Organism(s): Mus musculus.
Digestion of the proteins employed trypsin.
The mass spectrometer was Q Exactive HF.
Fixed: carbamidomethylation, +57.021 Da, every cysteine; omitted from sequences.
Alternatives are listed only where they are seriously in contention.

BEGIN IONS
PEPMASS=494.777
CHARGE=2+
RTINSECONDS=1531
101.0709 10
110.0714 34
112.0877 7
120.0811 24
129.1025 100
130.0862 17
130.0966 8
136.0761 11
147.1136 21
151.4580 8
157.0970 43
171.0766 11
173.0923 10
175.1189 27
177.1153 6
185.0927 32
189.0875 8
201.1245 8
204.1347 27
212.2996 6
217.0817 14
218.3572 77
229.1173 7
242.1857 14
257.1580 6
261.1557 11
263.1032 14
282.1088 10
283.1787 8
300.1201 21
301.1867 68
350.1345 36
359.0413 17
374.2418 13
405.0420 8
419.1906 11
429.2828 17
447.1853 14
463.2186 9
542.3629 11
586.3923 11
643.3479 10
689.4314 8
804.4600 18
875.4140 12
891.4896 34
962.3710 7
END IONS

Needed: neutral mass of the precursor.
By the relation M = (m/z − 1.00728) × 2, M is 987.539 Da.

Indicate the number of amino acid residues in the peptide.
A total of 9 residues.

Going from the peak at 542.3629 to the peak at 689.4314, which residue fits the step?
Here the gap is 147.0685, a match for phenylalanine (F) with its residue mass of 147.0684.

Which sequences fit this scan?
PSDFIKPGK
ID confidence: 0.99
Alternative assignments: none

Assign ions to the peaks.
y1-H2O (129.1025); y3 (301.1867); a2 (157.0970); internal SDF (350.1345); y8 (891.4896); b2 (185.0927); y2 (204.1347); imm F (120.0811); y1 (147.1136); b3 (300.1201); y7 (804.4600); y4 (429.2828); y1-NH3 (130.0862); b4 (447.1853); internal DF (263.1032); internal IK (242.1857); y5 (542.3629); a4 (419.1906); b3-H2O (282.1088); internal SDFI (463.2186); y6 (689.4314); y3-H2O (283.1787)

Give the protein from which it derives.
Mast cell protease 4 (Mcpt4, P21812), residues 133 to 141.

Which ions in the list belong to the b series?
b2, b3 and b4.